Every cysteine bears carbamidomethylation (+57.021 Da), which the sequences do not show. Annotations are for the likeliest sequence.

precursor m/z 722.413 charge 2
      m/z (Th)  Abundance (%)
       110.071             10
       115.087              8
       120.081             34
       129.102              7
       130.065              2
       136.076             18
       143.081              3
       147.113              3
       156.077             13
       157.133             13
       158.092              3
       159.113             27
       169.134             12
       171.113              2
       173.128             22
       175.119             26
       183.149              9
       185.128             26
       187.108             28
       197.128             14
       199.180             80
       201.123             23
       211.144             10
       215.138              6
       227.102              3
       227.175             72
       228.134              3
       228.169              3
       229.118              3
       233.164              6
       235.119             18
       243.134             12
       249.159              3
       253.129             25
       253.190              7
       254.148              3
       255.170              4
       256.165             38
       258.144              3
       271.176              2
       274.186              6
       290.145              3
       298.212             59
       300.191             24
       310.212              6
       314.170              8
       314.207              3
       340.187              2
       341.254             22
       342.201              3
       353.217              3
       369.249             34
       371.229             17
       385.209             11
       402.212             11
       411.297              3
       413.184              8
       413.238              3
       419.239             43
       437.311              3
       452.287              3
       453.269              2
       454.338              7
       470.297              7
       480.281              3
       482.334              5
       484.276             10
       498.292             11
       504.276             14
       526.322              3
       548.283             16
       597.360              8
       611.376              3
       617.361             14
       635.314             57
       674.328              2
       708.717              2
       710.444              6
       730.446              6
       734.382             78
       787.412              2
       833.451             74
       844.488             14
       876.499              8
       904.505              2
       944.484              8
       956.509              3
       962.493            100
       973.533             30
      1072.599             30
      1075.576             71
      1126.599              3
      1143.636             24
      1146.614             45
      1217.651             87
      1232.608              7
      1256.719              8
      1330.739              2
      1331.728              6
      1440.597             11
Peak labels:
175.119	y1 +R
419.239	y3 +PF
548.283	y4 +E
635.314	y5 +S
734.382	y6 +V
833.451	y7 +V
962.493	y8 +E
1075.576	y9 +L
1146.614	y10 +A
1217.651	y11 +A
1330.739	y12 +L
227.175	b2 +IL
298.212	b3 +A
369.249	b4 +A
482.334	b5 +L
611.376	b6 +E
710.444	b7 +V
158.092	y1-NH3
402.212	y3-NH3
944.484	y8-H2O
199.180	a2
341.254	a4
454.338	a5
115.087	int. AA-CO
143.081	int. AA
157.133	int. LA-CO
159.113	int. VS-CO
185.128	int. LA
187.108	int. VS
201.123	int. EV-CO
215.138	int. LE-CO
227.102	int. EP
229.118	int. EV
243.134	int. LE
256.165	int. LAA
314.170	int. ALE
342.201	int. LEV
385.209	int. AALE
413.238	int. ALEV
120.081	imm F
Candidate: ILAALEVVSEPFR
How sure: almost certain
Could also be: none close
PTMs: none; Chemical formula: C67H110N16O19; Explained intensity: 69%; Bond coverage: 11 of 12; Organism: Homo sapiens; Precursor neutral mass: 1442.811 Da

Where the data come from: The sample was sourced from Homo sapiens. Recorded for this sample: material: saliva; clinical group: healthy; fraction: 7. Which fragmentation method? HCD.